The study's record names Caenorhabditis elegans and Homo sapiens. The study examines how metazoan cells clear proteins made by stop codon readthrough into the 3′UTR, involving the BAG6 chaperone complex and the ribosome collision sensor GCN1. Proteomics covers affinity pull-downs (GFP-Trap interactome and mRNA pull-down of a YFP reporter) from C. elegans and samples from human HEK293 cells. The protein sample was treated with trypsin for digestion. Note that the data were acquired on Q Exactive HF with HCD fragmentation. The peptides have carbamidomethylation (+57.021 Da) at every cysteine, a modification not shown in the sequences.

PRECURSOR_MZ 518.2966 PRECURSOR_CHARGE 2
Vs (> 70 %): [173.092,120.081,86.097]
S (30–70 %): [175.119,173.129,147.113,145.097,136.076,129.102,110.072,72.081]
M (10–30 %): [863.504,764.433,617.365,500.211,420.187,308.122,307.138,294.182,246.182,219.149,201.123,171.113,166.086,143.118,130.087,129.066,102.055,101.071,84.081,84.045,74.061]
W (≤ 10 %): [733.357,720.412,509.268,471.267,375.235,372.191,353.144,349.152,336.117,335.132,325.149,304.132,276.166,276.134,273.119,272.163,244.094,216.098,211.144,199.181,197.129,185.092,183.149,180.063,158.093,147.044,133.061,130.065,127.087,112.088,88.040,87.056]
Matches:
- TAVFSNAVVK: 0.99
PTMs: none; Monoisotopic mass: 1034.5760 Da; Intensity explained: 45%; Protein: ATP synthase subunit delta, mitochondrial (F58F12.1, Q09544); Location: 40-49; Taxon: Caenorhabditis elegans; Neutral mass: 1034.579 Da; Cleavage: one end was not made by the enzyme; Order not fixed by the main ion series: T1-A2, S5-V8
Annotated peaks:
V immonium: 72.08
a1: 74.06
K-NH3 immonium: 84.08
N immonium: 87.06
F immonium: 120.08
y1-H2O: 129.10
y1-NH3: 130.09
a2: 145.10
y1: 147.11
b2: 173.09
y2: 246.18
b3: 272.16
int SNA: 273.12
int FSN: 349.15
int SNAV: 372.19
int FSNA: 420.19
y6: 617.37
y7: 764.43
y8: 863.50